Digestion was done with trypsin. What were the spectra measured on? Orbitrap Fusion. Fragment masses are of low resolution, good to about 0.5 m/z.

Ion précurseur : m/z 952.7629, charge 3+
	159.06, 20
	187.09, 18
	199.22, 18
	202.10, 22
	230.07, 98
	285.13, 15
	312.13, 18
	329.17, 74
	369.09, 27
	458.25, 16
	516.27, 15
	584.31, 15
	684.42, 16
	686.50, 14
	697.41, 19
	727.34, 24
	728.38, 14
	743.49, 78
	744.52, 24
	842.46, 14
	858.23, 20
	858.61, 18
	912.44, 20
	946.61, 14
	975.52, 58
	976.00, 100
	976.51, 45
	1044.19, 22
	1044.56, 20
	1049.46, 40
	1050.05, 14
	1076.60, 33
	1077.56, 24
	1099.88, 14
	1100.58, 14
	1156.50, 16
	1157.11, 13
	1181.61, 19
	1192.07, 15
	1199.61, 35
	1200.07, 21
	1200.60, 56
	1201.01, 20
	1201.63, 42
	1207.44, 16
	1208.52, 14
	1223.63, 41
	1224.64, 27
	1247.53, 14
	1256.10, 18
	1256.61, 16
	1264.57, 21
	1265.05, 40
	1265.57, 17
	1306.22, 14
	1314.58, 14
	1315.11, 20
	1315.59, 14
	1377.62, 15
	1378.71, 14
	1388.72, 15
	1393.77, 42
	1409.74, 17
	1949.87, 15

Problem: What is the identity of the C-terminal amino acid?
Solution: Lysine, i.e. K.

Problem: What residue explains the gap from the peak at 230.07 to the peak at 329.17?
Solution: The step is 99.10; valine (V) has residue mass 99.07 and matches it.

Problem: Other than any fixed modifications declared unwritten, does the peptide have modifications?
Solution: The answer is no.

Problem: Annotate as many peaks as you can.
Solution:
* 743.49 = y6
* 858.61 = y7 +D
* 1076.60 = y9 +SM
* 1223.63 = y10 +F
* 1409.74 = y11 +W
* 1949.87 = y16
* 975.52 = y16^2+
* 1049.46 = y17^2+ +F
* 1099.88 = y18^2+ +T
* 1156.50 = y19^2+ +N
* 1199.61 = y20^2+ +S
* 1265.05 = y21^2+ +E
* 1314.58 = y22^2+ +V
* 230.07 = b2 +ND
* 329.17 = b3 +V
* 458.25 = b4 +E
* 312.13 = b3-17
* 202.10 = a2
* 159.06 = Imm-W
* 744.52 = y6 isotope
* 1077.56 = y9 isotope
* 1224.64 = y10 isotope

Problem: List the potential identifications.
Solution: NDVESNTFPAEENWFSMDPEELKK
How sure: 0.99